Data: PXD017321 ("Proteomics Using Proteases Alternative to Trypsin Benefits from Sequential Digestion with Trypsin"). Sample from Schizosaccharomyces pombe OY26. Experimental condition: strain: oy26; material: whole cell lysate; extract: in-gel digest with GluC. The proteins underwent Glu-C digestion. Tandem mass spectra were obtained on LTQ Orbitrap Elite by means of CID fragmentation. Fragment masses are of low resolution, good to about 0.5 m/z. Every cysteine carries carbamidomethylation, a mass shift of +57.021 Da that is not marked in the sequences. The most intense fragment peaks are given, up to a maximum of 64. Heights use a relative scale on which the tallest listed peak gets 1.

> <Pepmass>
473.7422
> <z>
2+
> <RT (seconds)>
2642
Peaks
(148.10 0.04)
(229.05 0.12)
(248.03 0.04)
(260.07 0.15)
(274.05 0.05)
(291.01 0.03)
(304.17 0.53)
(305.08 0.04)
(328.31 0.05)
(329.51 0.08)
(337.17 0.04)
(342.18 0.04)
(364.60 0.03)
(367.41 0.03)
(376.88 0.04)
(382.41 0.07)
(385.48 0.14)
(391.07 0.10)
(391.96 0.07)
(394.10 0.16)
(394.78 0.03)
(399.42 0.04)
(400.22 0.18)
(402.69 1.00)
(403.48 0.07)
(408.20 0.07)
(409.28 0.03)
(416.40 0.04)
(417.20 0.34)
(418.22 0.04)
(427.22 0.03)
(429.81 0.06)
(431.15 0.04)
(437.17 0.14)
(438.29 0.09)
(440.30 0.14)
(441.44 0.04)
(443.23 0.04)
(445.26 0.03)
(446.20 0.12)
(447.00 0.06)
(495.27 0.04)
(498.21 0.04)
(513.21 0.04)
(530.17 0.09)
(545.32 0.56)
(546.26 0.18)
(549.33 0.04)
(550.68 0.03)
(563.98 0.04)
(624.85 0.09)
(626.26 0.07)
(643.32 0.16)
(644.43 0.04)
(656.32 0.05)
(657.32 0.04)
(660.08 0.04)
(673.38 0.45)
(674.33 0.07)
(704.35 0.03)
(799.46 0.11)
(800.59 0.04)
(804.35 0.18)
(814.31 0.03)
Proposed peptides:
#1 AAMQQIRE [almost certain, 99%]
Elemental formula: C38H67N13O13S
Error: -0.4 ppm
Explained intensity: 61%
Source protein: Cell division cycle protein 48 (cdc48, Q9P3A7)
Measured neutral mass: 945.470 Da
Peak labels: {"y1": 148.10, "y2": 304.17, "y3": 417.20, "y4": 545.32, "y5": 673.38, "y6": 804.35, "y6++": 402.69, "b3": 274.05, "b5": 530.17, "b6": 643.32, "b7": 799.46, "y5-NH3": 656.32, "b5-NH3": 513.21, "b6-NH3": 626.26, "y3-NH3 or b7++": 400.22, "y3 isotope": 418.22, "y4 isotope": 546.26, "b6 isotope": 644.43, "y5 isotope": 674.33, "b7 isotope": 800.59}